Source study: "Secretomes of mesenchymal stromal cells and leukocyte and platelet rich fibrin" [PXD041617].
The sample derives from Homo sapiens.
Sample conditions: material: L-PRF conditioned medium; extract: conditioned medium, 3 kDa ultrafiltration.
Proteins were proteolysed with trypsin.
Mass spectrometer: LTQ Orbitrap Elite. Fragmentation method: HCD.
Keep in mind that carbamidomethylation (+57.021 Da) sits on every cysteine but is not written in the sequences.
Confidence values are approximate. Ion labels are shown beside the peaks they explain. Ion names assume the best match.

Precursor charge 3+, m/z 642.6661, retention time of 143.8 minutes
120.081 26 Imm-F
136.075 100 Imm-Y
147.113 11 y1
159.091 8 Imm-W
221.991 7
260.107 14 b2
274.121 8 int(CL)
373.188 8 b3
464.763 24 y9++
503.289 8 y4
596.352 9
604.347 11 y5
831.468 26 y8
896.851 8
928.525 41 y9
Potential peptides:
1. VCLISDFYPGAVTVAWK	high, 90%
Mods: only the fixed ones; Molecular formula: C91H136N20O24S; Precursor error: +0.4 ppm; Matched intensity: 92%; Cleavages seen: 7 of 16; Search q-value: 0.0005; Precursor neutral mass: 1924.976 Da; Termini: one end was not made by the enzyme